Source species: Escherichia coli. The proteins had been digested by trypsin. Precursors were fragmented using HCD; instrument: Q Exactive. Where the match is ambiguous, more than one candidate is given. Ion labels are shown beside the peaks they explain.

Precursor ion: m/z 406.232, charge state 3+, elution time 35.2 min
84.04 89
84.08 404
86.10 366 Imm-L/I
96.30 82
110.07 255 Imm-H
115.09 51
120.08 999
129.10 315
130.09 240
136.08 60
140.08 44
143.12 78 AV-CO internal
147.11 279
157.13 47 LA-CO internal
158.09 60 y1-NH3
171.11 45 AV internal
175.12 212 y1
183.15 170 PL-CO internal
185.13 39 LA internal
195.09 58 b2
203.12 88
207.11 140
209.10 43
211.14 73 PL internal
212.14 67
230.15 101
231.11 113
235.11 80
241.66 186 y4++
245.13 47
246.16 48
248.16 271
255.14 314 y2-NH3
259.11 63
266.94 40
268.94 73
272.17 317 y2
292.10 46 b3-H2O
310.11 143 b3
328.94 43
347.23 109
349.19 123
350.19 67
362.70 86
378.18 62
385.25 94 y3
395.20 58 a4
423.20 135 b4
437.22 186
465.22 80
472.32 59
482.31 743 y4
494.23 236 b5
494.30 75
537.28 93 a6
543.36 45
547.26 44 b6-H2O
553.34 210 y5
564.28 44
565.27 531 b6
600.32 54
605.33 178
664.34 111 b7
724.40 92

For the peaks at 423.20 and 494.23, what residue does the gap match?
The gap is 71.03, which matches alanine (A), residue mass 71.04.

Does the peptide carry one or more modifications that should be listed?
No modifications to list.

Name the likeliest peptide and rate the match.
HGDLAAVAPLPR - very high, 99%

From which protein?
Anaerobic dimethyl sulfoxide reductase chain B (dmsB, P18776), residues 162 to 173.

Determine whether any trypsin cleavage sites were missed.
None present.

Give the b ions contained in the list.
b2, b3, b4, b5, b6 and b7.

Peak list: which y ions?
y1, y2, y3, y4 and y5.